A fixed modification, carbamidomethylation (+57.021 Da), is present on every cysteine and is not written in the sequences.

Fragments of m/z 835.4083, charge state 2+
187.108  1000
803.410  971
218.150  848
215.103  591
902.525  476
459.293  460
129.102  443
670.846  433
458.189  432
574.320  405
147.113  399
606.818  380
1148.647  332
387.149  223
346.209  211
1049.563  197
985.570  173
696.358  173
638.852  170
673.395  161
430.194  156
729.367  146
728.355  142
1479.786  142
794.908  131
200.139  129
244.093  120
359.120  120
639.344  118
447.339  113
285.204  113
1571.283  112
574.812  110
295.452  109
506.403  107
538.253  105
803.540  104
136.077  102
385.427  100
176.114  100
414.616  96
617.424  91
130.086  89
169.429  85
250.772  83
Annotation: y1 +K at 147.113, y2 +A at 218.150, y3 +Q at 346.209, y4 +L at 459.293, y5 +D at 574.320, y6 +V at 673.395, y8 +TK at 902.525, y9 +M(+15.99) at 1049.563, y10++ +Y at 606.818, y12++ +GA at 670.846, y13++ +D at 728.355, b2 +DV at 215.103, b4 +DG at 387.149, b5 +A at 458.189, y1-H2O at 129.102, y1-NH3 at 130.086, y2-H2O at 200.139, y9-CH4SO at 985.570, y12-CH4SO++ at 638.852, y13-CH4SO++ at 696.358, a2 at 187.108, a5 at 430.194, precursor-CH4SO++ at 803.410, int DGA at 244.093, Y immonium at 136.077
Suggested sequence: DVDGAYM(+15.99)TKVDLQAK
Confidence: confident
Calculated monoisotopic mass: 1668.8029 Da
Intensity explained: 79%
Bond coverage: 12 of 14
Protein: Keratin, type II cytoskeletal 1 (KRT1, P04264)
Protein positions: 290-304
Organism: Homo sapiens
Observed mass: 1668.802 Da

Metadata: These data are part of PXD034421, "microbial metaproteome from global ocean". The sample was taken from Escherichia coli. Seawater filtered to >0.8, 0.2-0.8 and <0.2 µm fractions; urea/thiourea lysis, bead-beating, FASP trypsin digestion, C18 desalting; 90 min nanoLC gradient, Q Exactive, DDA. Experimental condition: material: seawater plankton. Proteins were digested with trypsin. Instrument: Q Exactive.